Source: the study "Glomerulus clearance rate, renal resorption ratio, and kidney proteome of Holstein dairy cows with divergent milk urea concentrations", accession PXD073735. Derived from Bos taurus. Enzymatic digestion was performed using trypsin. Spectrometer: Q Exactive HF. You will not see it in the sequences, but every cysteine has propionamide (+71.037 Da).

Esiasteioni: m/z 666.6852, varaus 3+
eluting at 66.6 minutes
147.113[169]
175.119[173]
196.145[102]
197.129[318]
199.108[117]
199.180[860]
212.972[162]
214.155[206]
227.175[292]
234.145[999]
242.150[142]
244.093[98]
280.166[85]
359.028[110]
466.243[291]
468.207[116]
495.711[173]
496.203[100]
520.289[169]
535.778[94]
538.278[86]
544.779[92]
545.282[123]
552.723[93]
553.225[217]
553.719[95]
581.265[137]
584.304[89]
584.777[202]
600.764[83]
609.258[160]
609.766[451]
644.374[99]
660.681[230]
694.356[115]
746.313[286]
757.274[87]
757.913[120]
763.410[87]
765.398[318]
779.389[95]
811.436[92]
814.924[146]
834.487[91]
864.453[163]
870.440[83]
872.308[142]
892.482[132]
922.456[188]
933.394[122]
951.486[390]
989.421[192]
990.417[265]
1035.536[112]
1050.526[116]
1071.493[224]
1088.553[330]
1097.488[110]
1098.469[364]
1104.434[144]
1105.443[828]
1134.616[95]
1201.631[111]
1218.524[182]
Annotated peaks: {"175.119": "y1", "466.243": "y4", "581.265": "y5", "694.356": "y6", "765.398": "y7", "864.453": "y8", "951.486": "y9", "1088.553": "y10", "544.779": "y10²⁺", "1201.631": "y11", "814.924": "y15²⁺", "242.150": "b2", "535.778": "y10-H2O²⁺", "870.440": "y16-NH3²⁺", "468.207": "b4-NH3", "892.482": "b8-H2O", "757.913": "b14-H2O²⁺", "214.155": "a2", "660.681": "p-H2O³⁺", "545.282": "y10²⁺ 13C"}
Shortlist: {"QLQDAQILHSVAIDSGFR": "99%"}
Modifications: none; Formula: C87H140N26O28; Calculated mass: 1997.0330 Da; Precursor mass error: +0.4 ppm; Share of listed intensity explained: 28%; Cleavages seen: 11 of 17; Source protein: tRNA wybutosine-synthesizing protein 3 homolog (TYW3, Q5E9U4); Protein positions: 111-128; Organism: Bos taurus; Residues whose order the peaks leave open: Q1-L2, D4-I7, S15-F17